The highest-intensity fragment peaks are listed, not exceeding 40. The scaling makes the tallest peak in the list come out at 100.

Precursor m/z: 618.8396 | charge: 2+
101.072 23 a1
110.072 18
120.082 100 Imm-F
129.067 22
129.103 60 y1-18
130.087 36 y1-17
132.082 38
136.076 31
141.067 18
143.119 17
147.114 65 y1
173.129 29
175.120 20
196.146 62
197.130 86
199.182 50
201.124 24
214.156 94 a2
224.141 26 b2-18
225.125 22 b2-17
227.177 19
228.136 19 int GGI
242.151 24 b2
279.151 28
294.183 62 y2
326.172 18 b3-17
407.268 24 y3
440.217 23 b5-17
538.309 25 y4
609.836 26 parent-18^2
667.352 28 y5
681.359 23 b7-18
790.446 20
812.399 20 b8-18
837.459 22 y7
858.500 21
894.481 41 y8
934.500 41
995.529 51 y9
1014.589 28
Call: QLTGGIEMLFK
Probability: 0.99
Elemental formula: C56H93N13O16S
Calculated monoisotopic mass: 1235.6584 Da
From protein: Dihydrolipoyl dehydrogenase (LPD1, Q59RQ6)
Position in protein: 117-127
Organism: Candida albicans
Measured neutral mass: 1235.665 Da
Stretches of unproven order: Q1-L2, G5-I6

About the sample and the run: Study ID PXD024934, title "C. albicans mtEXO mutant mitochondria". Organism(s): Candida albicans. Conditions of this sample: material: isolated mitochondria; extract: FASP trypsin digest. Enzyme: trypsin. Instrument and fragmentation method: LTQ Orbitrap Elite, HCD.